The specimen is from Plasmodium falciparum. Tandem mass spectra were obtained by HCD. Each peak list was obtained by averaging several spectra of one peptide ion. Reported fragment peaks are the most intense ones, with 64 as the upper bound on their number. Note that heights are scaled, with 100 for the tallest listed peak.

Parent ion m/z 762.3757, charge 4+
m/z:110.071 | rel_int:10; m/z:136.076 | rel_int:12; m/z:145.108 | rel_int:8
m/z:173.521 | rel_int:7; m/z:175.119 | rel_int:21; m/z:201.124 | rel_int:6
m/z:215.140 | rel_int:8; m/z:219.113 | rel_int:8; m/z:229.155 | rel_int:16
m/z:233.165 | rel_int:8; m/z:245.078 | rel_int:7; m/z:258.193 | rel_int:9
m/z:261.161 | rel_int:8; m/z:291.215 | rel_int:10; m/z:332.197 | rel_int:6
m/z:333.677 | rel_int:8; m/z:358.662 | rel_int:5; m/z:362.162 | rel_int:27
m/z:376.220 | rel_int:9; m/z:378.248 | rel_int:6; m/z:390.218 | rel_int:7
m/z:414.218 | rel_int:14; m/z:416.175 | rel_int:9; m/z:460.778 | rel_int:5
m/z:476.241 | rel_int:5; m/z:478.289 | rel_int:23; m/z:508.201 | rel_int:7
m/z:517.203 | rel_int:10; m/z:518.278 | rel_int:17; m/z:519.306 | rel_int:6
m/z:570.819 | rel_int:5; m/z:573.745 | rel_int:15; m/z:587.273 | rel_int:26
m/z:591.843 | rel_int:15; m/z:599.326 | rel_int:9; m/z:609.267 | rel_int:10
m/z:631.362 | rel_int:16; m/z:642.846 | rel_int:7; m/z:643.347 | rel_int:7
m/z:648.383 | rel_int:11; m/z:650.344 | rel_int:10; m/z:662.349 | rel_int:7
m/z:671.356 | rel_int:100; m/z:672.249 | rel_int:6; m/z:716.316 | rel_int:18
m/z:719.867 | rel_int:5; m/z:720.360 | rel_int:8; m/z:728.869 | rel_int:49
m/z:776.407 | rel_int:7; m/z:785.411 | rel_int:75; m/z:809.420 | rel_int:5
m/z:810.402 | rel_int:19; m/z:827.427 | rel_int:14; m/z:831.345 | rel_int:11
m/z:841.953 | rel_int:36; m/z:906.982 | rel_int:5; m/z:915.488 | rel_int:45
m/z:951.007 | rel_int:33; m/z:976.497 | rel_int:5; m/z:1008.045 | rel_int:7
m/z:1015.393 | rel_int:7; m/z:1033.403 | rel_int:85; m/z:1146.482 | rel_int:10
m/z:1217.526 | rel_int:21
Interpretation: (itraq4)-GC(cam)PQEDSDIAFLIDGSGSIIPHDFRR (confidence 0.99)
Mods: an iTRAQ 4-plex tag on the N-terminus and carbamidomethylation on C2
Share of listed intensity explained: 76%
Cleavages seen: 17 of 25
Order taken from the database: G1-C2, P3-Q4, S7-D8, S18-I20, P21-D23, F24-R25
What each peak is: 110.071 -> Imm-H | 145.108 -> cleaved tag | 175.119 -> y1 | 201.124 -> int SI | 219.113 -> int AF | 233.165 -> int FL-CO | 245.078 -> int ED | 261.161 -> int FL | 332.197 -> int IAF | 362.162 -> b2 | 414.218 -> y6^2 | 478.289 -> y3 | 570.819 -> y9^2 | 587.273 -> b4 | 599.326 -> y10^2 | 642.846 -> y11^2 | 643.347 -> y11^2+i | 662.349 -> y12-H2O^2 | 671.356 -> y12^2 | 672.249 -> int PQEDSD | 716.316 -> b5 | 719.867 -> y13-H2O^2 | 720.360 -> y13-NH3^2 | 728.869 -> y13^2 | 776.407 -> y14-H2O^2 | 785.411 -> y14^2 | 809.420 -> y6-H2O | 810.402 -> y6-NH3 | 827.427 -> y6 | 831.345 -> b6 | 841.953 -> y15^2 | 906.982 -> y16-NH3^2 | 915.488 -> y16^2 | 951.007 -> y17^2 | 1015.393 -> b8-H2O | 1033.403 -> b8 | 1146.482 -> b9 | 1217.526 -> b10